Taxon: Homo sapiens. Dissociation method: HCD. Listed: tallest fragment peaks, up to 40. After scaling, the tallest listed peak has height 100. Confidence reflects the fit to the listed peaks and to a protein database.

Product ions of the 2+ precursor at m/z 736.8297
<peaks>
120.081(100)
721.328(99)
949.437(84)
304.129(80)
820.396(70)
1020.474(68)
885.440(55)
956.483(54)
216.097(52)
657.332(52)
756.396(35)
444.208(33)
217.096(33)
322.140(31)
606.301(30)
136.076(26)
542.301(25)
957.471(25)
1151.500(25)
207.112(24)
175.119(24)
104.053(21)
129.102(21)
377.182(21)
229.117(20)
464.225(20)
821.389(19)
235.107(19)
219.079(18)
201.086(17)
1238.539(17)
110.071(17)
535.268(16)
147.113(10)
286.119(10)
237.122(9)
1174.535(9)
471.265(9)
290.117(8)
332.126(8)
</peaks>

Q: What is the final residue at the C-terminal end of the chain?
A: The residue is arginine (R).

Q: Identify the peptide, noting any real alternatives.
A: FSSMAEVDAAM[Oxidation]AAR
Confidence: high, 99%

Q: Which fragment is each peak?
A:
ion	m/z
imm. M	104.053
imm. F	120.081
y1	175.119
AE internal	201.086
a2	207.112
b2-H2O	217.096
SM internal	219.079
EV internal	229.117
b2	235.107
SMA internal	290.117
b3-H2O	304.129
b3	322.140
MAE internal	332.126
y4	464.225
y5-CH4SO	471.265
y5	535.268
y6-CH4SO	542.301
y6	606.301
y7-CH4SO	657.332
y7	721.328
y8-CH4SO	756.396
y8	820.396
y9-CH4SO	885.440
y9	949.437
y10-CH4SO	956.483
y10	1020.474
y11	1151.500
y12	1238.539

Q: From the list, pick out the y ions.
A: y1, y4, y5, y6, y7, y8, y9, y10, y11 and y12.

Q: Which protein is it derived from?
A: Heterogeneous nuclear ribonucleoproteins A2/B1 (HNRNPA2B1, P22626), residues 69 to 82.

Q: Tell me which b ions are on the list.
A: b2 and b3.

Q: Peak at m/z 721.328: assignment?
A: The m/z 721.328 peak is y7, meaning the last 7 residues (DAAMAAR), charge 1+.